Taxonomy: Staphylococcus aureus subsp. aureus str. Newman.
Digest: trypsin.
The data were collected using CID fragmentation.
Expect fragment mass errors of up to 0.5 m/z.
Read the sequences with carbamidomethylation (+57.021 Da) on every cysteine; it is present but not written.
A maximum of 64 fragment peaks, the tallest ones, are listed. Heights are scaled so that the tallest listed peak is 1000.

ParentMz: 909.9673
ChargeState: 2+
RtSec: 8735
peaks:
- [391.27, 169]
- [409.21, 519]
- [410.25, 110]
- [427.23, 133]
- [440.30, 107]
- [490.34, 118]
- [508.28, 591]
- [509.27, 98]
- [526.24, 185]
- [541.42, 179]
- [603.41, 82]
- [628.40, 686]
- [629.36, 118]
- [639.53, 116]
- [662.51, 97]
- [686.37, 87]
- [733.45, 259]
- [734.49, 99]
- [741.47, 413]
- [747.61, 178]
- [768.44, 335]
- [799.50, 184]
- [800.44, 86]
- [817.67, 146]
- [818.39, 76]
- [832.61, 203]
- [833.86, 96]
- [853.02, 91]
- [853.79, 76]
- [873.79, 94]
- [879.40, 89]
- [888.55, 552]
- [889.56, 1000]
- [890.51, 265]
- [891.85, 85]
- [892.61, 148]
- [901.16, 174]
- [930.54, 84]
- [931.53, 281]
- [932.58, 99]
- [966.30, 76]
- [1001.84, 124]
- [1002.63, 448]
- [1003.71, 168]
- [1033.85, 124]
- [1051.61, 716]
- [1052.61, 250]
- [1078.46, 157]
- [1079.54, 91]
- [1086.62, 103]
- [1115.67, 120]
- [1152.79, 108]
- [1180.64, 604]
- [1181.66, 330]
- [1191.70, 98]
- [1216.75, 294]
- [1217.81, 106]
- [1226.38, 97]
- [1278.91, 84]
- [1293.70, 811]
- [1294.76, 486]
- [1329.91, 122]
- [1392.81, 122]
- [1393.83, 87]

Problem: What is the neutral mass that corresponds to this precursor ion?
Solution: 1817.920 Da, i.e. (m/z − 1.00728) × 2.

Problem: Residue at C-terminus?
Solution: R = arginine.

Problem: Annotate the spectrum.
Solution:
mz,ion
440.30,y4
541.42,y5 +T
628.40,y6 +S
741.47,y7 +I
888.55,y8 +F
1051.61,y9 +Y
1180.64,y10 +E
1293.70,y11 +L
1392.81,y12 +V
747.61,y13²⁺ +T
832.61,y15²⁺ +GL
427.23,b4
639.53,b6 +VL
768.44,b7 +E
931.53,b8 +Y
1191.70,b10 +FI
409.21,b4-H2O
508.28,b5-H2O
526.24,b5 or y9²⁺
901.16,p-H2O²⁺
410.25,b4-H2O iso1
509.27,b5-H2O iso1
629.36,y6 iso1
932.58,b8 iso1
1052.61,y9 iso1
1181.66,y10 iso1
1294.76,y11 iso1
1393.83,y12 iso1

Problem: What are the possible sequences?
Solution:
* [+26.0157]-EGLTVLEYFISTHGAR [90%]

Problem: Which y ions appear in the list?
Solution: y4, y5, y6, y7, y8, y9, y10, y11, y12, y13 and y15.

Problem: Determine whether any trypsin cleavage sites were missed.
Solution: None were missed.

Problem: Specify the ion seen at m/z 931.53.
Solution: The ion at m/z 931.53 is b8, corresponding to the first 8 residues (EGLTVLEY), charge 1+.

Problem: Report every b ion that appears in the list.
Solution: b4, b6, b7, b8 and b10.